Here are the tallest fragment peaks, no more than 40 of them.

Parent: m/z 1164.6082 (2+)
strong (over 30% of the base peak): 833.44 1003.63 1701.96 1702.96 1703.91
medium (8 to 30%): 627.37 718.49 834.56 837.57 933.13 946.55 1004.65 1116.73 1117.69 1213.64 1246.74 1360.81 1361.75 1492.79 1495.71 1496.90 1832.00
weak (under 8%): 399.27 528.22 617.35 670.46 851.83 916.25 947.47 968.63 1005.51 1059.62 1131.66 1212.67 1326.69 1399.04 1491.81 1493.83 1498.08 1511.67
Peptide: IVDGLEPLMDELGIDTLESLR [99%]
Chemical formula: C101H170N24O36S
Error: +3.8 ppm
Intensity explained: 53%
From protein: Dihydroorotate dehydrogenase (pyrD, U1GJR2)
Position in protein: 281-301
Organism: Cutibacterium granulosum
Stretches of unproven order: I1-L5, P7-L8, D10-E11, L17-R21
Ions assigned: 1701.96 [y15], 833.44 [y7], 1003.63 [y9], 1004.65 [y9 isotope], 1360.81 [y12], 834.56 [y7 isotope], 627.37 [b6], 1116.73 [y10], 1117.69 [y10 isotope], 837.57 [b8], 946.55 [y8], 1495.71 [b14], 718.49 [y6], 1491.81 [y13], 617.35 [y5], 851.83 [y15++], 947.47 [y8 isotope], 1212.67 [b11], 968.63 [b9], 916.25 [y16++]

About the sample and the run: The sample was prepared from Cutibacterium granulosum DSM 20700. Enzymatic digestion was performed using trypsin. Instrument used: Orbitrap Fusion Lumos. Fragmentation used: CID. Fragment masses are of low resolution, good to about 0.5 m/z.